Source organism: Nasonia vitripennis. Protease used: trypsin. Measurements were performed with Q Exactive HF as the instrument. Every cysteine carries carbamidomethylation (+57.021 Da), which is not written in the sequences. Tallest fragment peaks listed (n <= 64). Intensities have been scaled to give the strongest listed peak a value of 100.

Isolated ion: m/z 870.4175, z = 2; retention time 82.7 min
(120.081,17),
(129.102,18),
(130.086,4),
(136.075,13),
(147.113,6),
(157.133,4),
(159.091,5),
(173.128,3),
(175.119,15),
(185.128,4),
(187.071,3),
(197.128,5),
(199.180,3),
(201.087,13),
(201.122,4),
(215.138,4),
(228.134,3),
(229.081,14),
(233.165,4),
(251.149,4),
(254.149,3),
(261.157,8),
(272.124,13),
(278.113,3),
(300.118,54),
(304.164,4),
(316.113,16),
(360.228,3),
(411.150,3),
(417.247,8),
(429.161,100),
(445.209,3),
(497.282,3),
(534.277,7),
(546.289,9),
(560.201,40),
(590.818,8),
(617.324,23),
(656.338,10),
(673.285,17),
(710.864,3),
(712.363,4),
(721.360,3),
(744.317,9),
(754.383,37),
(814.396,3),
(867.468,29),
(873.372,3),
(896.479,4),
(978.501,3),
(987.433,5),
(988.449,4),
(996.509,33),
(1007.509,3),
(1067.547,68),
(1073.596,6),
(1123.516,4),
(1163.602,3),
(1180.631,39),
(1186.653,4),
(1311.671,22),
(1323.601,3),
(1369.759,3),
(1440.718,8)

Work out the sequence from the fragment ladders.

At charge 2+, a precursor m/z of 870.4175 gives a neutral mass of 1738.820 Da.

y series, reading in from the C-terminus, initial value water plus a proton (19.018):
y1 175.119: +156.101 = R
y2 304.164: +129.045 = E
y3 417.247: +113.083 = L/I
y4 546.289: +129.042 = E
y5 617.324: +71.035 = A
y6 754.383: +137.059 = H
y7 867.468: +113.085 = L/I
y8 996.509: +129.041 = E
y9 1067.547: +71.038 = A
y10 1180.631: +113.084 = L/I
y11 1311.671: +131.040 = M
y12 1440.718: +129.047 = E
Mass difference, last y ion to MH+: 299.11 = a gap that this step does not resolve

From the N-terminus, the b series, with one proton (1.007) as its origin:
b2 229.081: +228.074 = possibly M + P, or N + N
b3 300.118: +71.037 = A
b4 429.161: +129.043 = E
b5 560.201: +131.040 = M
b6 673.285: +113.084 = L/I
b7 744.317: +71.032 = A
b8 873.372: +129.055 = E
b10 1123.516: +250.144 = possibly H + L/I

Putting the steps together: <gap 228.074>AEMLAELHAELER. This is not a full sequence. L stands for leucine or isoleucine, which have the same mass.

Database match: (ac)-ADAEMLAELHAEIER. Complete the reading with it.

228.074 = (ac)-AD (calculated 228.075)
Whole peptide: calculated 1738.820 Da, measured 1738.820.

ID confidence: confident
Fragment annotation:
m/z 157.133: internal LA-CO
m/z 175.119: y1
m/z 185.128: internal LA
m/z 187.071: internal DA
m/z 201.087: a2
m/z 229.081: b2
m/z 251.149: internal LH
m/z 272.124: a3
m/z 300.118: b3
m/z 304.164: y2
m/z 316.113: internal DAE
m/z 411.150: b4-H2O
m/z 417.247: y3
m/z 429.161: b4
m/z 445.209: internal AEML
m/z 534.277: y9++
m/z 546.289: y4
m/z 560.201: b5
m/z 590.818: y10++
m/z 617.324: y5
m/z 656.338: y11++
m/z 673.285: b6
m/z 744.317: b7
m/z 754.383: y6
m/z 867.468: y7
m/z 873.372: b8
m/z 978.501: y8-H2O
m/z 996.509: y8
m/z 1067.547: y9
m/z 1123.516: b10
m/z 1163.602: y10-NH3
m/z 1180.631: y10
m/z 1311.671: y11
m/z 1440.718: y12